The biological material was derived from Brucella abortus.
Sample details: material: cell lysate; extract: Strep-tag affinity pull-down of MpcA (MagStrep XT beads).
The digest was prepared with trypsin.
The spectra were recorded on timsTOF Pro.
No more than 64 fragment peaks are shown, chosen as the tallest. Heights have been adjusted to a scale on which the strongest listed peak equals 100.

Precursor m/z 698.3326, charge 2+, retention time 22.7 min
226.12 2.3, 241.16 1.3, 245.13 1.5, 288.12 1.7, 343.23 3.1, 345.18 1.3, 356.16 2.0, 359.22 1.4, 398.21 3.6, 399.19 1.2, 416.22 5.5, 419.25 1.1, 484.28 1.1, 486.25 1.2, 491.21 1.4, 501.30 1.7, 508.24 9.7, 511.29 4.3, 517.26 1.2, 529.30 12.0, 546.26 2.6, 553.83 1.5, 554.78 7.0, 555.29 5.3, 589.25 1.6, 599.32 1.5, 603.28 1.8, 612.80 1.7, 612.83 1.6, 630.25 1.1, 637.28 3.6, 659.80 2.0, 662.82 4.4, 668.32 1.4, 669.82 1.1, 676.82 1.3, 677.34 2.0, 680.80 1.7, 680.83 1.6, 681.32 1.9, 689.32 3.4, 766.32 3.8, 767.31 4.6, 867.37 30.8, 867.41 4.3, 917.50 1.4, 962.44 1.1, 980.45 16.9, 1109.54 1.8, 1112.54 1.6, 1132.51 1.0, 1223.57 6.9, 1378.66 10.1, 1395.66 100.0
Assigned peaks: 508.24: y4, 637.28: y5, 766.32: y6, 867.37: y7, 980.45: y8, 554.78: y9++, 1223.57: y10, 662.82: y11++, 288.12: b3, 416.22: b4, 529.30: b5, 491.21: y4-NH3, 962.44: y8-H2O, 546.26: y9-NH3++, 603.28: y10-H2O++, 398.21: b4-H2O, 399.19: b4-NH3, 511.29: b5-H2O, 1132.51: b10-H2O, 501.30: a5, 689.32: precursor-H2O++, 1395.66: precursor, 343.23: internal-KIT, 345.18: internal-TDK
Putative peptide: ATDKITEEMMAR
ID confidence: secure, 99%
Formula: C56H98N16O21S2
Precursor error: -2.0 ppm
Cleavages seen: 8 of 11
Neutral mass: 1394.651 Da